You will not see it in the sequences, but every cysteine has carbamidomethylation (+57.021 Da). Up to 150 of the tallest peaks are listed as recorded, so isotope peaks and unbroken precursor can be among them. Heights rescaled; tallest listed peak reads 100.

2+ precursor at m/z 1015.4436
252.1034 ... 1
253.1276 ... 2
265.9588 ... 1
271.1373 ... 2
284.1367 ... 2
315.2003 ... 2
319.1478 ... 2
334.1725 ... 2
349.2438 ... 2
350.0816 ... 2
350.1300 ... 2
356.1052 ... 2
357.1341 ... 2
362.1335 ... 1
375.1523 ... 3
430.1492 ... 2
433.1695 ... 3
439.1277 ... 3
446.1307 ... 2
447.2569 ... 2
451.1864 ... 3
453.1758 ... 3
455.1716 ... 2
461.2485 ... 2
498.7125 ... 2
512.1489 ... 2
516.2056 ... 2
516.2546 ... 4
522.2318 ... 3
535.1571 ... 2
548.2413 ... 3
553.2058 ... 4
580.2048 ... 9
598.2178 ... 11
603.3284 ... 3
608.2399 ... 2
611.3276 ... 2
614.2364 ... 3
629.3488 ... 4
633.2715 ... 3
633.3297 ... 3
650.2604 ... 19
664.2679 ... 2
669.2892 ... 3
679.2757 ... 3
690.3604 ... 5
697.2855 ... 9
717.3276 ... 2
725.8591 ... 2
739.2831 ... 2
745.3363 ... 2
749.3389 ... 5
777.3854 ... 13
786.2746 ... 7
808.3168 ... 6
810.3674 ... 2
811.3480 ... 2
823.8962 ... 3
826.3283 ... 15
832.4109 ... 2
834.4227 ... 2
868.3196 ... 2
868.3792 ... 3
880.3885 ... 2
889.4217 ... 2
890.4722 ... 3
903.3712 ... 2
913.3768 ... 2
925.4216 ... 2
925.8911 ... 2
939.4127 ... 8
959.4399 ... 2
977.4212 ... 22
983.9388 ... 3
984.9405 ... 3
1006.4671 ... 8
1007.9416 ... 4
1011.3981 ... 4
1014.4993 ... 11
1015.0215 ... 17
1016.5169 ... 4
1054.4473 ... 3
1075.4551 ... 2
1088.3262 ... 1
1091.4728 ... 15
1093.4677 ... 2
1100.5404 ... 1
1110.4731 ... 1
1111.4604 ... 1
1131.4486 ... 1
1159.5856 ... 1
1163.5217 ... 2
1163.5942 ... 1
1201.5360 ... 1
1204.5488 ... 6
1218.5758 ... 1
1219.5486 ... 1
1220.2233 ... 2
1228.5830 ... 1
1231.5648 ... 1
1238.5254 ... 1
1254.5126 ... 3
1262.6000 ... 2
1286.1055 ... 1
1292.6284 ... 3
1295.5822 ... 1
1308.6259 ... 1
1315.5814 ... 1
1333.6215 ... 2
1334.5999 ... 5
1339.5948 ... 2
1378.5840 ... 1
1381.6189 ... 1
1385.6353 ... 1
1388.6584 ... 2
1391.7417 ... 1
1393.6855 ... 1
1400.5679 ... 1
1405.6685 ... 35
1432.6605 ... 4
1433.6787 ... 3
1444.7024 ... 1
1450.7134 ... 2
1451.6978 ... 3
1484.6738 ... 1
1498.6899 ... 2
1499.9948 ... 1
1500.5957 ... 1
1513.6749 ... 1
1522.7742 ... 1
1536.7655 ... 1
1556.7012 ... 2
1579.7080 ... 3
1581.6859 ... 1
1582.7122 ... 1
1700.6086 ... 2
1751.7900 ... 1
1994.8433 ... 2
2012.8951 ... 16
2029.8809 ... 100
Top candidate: YDATM(ox)VEINPMVEDSDGK
Posterior probability: 0.99
Elemental formula: C84H132N20O34S2; Precursor mass error: +3.5 ppm; Explained intensity: 43%; Bond coverage: 11 of 17; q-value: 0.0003; Protein: Succinate--CoA ligase [ADP-forming] subunit beta, mitochondrial (Sucla2, Q9Z2I9); Stretches of unproven order: Y1-D2, E13-K18
Peak annotations: b3 at 350.1300; b4-H2O at 433.1695; b4 at 451.1864; b5-H2O at 580.2048; b5 at 598.2178; y6 at 650.2604; a6 at 669.2892; b6-H2O at 679.2757; b6 at 697.2855; y7 at 749.3389; b7-H2O at 808.3168; b7 at 826.3283; y8 at 880.3885; b8 at 939.4127; y9 at 977.4212; y10 at 1091.4728; y11 at 1204.5488; y12-H2O at 1315.5814; y13 at 1432.6605; y14 at 1579.7080; y16 at 1751.7900; parent at 2029.8809

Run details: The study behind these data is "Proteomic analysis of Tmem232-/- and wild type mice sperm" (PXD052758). Source species: Mus musculus. Experimental condition: material: sperm from caudal epididymis; time: 8 weeks old; multiplexed genotypes: Tmem232 knockout and wild type. Digestion: trypsin. MS/MS acquired on timsTOF Pro. Note that fragments of known charge are reported as if singly charged.